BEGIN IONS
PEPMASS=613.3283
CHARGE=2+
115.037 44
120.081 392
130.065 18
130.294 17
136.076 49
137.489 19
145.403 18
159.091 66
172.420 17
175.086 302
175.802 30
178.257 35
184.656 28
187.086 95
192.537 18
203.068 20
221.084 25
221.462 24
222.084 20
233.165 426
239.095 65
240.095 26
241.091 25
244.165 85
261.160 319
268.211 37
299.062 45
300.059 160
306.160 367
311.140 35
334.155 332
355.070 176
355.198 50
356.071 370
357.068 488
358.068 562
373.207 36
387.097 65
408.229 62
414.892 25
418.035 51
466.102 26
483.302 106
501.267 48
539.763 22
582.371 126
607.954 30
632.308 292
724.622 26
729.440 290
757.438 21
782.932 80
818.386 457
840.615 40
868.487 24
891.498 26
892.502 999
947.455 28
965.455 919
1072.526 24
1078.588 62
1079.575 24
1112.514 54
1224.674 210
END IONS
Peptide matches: {"FWYFVSQLK(+8)": "high, 99%"}
Modifications: a heavy SILAC label on K9
Error: -0.2 ppm
Explained intensity: 31%
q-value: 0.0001
From protein: Large ribosomal subunit protein eL20 (RPL18A, Q02543)
Protein's organism: Homo sapiens
Measured neutral mass: 1224.642 Da
Order taken from the database: S6-Q7, L8-K9
Ions assigned: 120.08 = imm. F; 136.08 = imm. Y; 159.09 = imm. W; 268.21 = y2; 306.16 = a2; 334.16 = b2; 483.30 = y4; 582.37 = y5; 729.44 = y6; 892.50 = y7; 1078.59 = y8

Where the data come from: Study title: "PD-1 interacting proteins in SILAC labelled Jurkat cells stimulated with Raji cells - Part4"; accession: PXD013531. The biological source of the sample is Homo sapiens. Sample details: strain: Jurkat T cells with heavy-labelled Raji B cells; material: PD-1-OST affinity-purified complexes from cell lysate; extract: Strep-Tactin affinity purification. enzyme=trypsin. Source instrument: Orbitrap Fusion Lumos. Peaks come from MaxQuant's processed lists, in which most multiply charged fragments are given as 1+.